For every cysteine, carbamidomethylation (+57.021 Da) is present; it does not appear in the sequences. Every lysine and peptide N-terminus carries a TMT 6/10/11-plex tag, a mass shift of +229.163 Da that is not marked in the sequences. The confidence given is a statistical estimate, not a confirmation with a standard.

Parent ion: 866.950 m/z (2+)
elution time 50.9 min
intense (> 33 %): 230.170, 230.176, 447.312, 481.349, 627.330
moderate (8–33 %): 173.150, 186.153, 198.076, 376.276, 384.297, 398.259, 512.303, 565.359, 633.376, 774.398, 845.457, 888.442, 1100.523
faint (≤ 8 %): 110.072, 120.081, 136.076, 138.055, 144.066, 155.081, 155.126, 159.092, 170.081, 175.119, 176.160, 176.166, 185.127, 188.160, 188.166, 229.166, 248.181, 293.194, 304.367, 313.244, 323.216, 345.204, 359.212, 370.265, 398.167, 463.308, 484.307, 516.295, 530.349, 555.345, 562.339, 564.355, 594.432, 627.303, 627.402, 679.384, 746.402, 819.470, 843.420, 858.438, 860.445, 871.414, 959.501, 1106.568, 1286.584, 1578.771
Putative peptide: PANDFNPDADAK, very strong
Modified residues: only the fixed ones
Molecular formula: C70[13C]8H119N17[15N]2O25
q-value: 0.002
Measured neutral mass: 1731.885 Da
Stretches of unproven order: P1-A2, P7-D8
Labelled peaks:
- immonium F, 120.081
- cleaved tag, 230.170
- a2, 370.265
- y1, 376.276
- NPDA internal, 398.167
- b2, 398.259
- y2, 447.312
- a3, 484.307
- b3, 512.303
- y3, 562.339
- b4, 627.330
- y4, 633.376
- a5, 746.402
- b5, 774.398
- y6, 845.457
- parent-NH3^2, 858.438
- a6, 860.445
- b6-NH3, 871.414
- b6, 888.442
- y7, 959.501
- b8, 1100.523
- y8, 1106.568
- b10, 1286.584

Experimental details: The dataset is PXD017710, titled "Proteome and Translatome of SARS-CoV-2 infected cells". The sample analysed here came from Homo sapiens. The sample: run type: fraction series; material: cells; fraction: 2. Cleavage enzyme: trypsin. For these measurements the instrument was Q Exactive HF and fragmentation was done by HCD.